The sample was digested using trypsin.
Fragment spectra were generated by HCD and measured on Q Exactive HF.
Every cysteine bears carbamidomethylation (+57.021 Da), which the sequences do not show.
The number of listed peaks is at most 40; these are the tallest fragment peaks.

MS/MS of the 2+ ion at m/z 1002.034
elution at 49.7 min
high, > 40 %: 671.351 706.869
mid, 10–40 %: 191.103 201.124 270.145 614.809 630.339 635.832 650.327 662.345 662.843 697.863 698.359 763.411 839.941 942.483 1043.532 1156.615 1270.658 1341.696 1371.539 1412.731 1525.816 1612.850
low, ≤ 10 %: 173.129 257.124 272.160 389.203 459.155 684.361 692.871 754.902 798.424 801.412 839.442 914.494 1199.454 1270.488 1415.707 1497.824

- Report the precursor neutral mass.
  The m/z less the proton mass (1.00728), all multiplied by 2, is 2002.053 Da.

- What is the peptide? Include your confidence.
  LSAAMRPSQTLNAALSTVTA (confidence 99%)

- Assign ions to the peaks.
  173.129 [a2]; 191.103 [y2]; 201.124 [b2]; 257.124 [NAA internal]; 272.160 [b3]; 389.203 [STVT internal]; 630.339 [b6]; 635.832 [b12^2]; 662.345 [b13-18^2]; 662.843 [b13-17^2]; 671.351 [b13^2]; 697.863 [b14-18^2]; 698.359 [b14-17^2]; 706.869 [b14^2]; 754.902 [b15-17^2]; 763.411 [b15^2]; 914.494 [a9]; 942.483 [b9]; 1043.532 [b10]; 1156.615 [b11]; 1270.658 [b12]; 1341.696 [b13]; 1412.731 [b14]; 1497.824 [a15]; 1525.816 [b15]; 1612.850 [b16]

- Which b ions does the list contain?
  b2, b3, b6, b9, b10, b11, b12, b13, b14, b15 and b16.